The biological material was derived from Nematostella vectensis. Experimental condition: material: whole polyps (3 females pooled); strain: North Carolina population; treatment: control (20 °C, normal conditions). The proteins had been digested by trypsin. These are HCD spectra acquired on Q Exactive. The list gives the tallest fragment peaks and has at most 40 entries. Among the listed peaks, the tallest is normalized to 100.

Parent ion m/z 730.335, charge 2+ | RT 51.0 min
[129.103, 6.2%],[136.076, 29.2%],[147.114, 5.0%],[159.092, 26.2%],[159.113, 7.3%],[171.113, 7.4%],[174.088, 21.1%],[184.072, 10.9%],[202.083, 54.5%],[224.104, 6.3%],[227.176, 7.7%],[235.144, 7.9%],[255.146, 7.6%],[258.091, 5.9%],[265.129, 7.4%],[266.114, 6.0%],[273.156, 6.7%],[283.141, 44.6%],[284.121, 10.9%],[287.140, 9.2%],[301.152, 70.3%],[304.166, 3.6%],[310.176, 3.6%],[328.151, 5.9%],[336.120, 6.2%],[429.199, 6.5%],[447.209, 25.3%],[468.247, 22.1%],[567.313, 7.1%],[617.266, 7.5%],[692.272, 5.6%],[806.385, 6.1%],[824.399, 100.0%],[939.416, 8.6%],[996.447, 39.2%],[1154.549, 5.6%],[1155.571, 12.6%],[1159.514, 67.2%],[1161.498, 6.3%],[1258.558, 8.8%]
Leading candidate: NSVYGDPC(+57.02)VGTYK 99%
Mods: carbamidomethylation on C8
Molecular formula: C63H94N16O22S
Theoretical neutral mass: 1458.6449 Da
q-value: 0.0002
Protein match: SUEL-type lectin domain-containing protein (NEMVEDRAFT_v1g174671, A7SV21)
Organism: Nematostella vectensis
Neutral mass: 1458.655 Da
Order taken from the database: N1-S2, G5-D6, P7-C8, G10-T11
Explained peaks:
[129.103, 6.2%] <y1-H2O>,[136.076, 29.2%] <imm(Y)>,[147.114, 5.0%] <y1>,[159.092, 26.2%] <n/a>,[159.113, 7.3%] <n/a>,[171.113, 7.4%] <n/a>,[174.088, 21.1%] <a2>,[184.072, 10.9%] <b2-H2O>,[202.083, 54.5%] <b2>,[224.104, 6.3%] <n/a>,[227.176, 7.7%] <n/a>,[235.144, 7.9%] <n/a>,[255.146, 7.6%] <n/a>,[258.091, 5.9%] <internal PC(+57.02)>,[265.129, 7.4%] <n/a>,[266.114, 6.0%] <n/a>,[273.156, 6.7%] <a3>,[283.141, 44.6%] <b3-H2O>,[284.121, 10.9%] <b3-NH3>,[287.140, 9.2%] <n/a>,[301.152, 70.3%] <b3>,[304.166, 3.6%] <n/a>,[310.176, 3.6%] <y2>,[328.151, 5.9%] <n/a>,[336.120, 6.2%] <internal YGD>,[429.199, 6.5%] <n/a>,[447.209, 25.3%] <n/a>,[468.247, 22.1%] <y4>,[567.313, 7.1%] <y5>,[617.266, 7.5%] <n/a>,[692.272, 5.6%] <n/a>,[806.385, 6.1%] <y7-H2O>,[824.399, 100.0%] <y7>,[939.416, 8.6%] <n/a>,[996.447, 39.2%] <y9>,[1154.549, 5.6%] <n/a>,[1155.571, 12.6%] <n/a>,[1159.514, 67.2%] <y10>,[1161.498, 6.3%] <n/a>,[1258.558, 8.8%] <n/a>